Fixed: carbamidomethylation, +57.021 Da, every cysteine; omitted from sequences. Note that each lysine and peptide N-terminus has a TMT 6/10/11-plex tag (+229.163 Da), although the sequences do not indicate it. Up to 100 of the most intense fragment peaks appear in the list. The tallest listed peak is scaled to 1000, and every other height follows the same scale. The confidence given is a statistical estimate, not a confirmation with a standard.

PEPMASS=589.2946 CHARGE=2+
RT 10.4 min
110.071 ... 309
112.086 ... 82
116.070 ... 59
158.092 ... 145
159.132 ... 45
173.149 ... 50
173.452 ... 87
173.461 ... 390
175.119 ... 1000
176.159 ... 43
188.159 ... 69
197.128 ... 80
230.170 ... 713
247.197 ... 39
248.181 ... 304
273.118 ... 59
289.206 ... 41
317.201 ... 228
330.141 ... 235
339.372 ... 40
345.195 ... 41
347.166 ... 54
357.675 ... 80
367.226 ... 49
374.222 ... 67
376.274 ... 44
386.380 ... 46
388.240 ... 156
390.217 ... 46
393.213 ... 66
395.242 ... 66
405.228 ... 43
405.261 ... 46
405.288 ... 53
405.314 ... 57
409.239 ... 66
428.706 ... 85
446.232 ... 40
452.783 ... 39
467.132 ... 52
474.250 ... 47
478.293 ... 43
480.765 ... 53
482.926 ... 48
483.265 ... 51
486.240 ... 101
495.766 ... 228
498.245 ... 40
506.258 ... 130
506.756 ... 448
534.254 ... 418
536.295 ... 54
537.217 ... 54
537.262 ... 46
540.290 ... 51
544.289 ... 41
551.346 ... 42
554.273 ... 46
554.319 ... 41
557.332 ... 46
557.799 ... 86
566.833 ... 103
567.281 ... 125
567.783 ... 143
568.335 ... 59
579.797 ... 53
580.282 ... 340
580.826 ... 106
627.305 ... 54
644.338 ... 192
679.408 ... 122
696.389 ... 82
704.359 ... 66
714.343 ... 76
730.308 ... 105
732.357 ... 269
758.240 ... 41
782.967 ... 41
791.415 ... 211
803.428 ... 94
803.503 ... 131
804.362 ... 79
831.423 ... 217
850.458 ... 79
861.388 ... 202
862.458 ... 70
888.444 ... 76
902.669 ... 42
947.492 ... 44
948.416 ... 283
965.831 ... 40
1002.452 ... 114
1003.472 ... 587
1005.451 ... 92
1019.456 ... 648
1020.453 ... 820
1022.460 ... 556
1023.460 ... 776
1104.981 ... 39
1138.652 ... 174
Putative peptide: SGCPTVGDR 99%
PTMs: only the fixed ones; Formula: C44[13C]4H81N14[15N]O17S; Monoisotopic mass: 1176.5760 Da; Precursor error: -1.2 ppm; From protein: Alpha-1,6-mannosylglycoprotein 6-beta-N-acetylglucosaminyltransferase A (MGAT5, Q09328); Protein positions: 336-344; Organism: Homo sapiens; Order not fixed by the main ion series: P4-T5
Peak assignments: 175.12: y1 | 230.17: cleaved tag | 1003.47: b8 | 534.25: b3 | 580.28: p-18^2+ | 732.36: b5 | 330.14: y3-17 | 317.20: b1 | 831.42: b6 | 861.39: y8 | 644.34: y6 | 158.09: y1-17 | 506.26: a3 | 803.43: a6 | 112.09: imm(R-17) | 804.36: y7 | 714.34: b5-18 | 888.44: b7 | 374.22: b2 | 704.36: a5 | 273.12: y2-17 | 627.31: y6-17 | 347.17: y3 | 289.21: a1 | 446.23: y4

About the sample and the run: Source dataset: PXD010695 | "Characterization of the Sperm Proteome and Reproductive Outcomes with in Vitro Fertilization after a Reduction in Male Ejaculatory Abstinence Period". Sample species: Homo sapiens. Experimental condition: material: sperm from semen; clinical group: normal. Proteins were digested with trypsin. The spectra come from Orbitrap Fusion, and fragmentation was by HCD.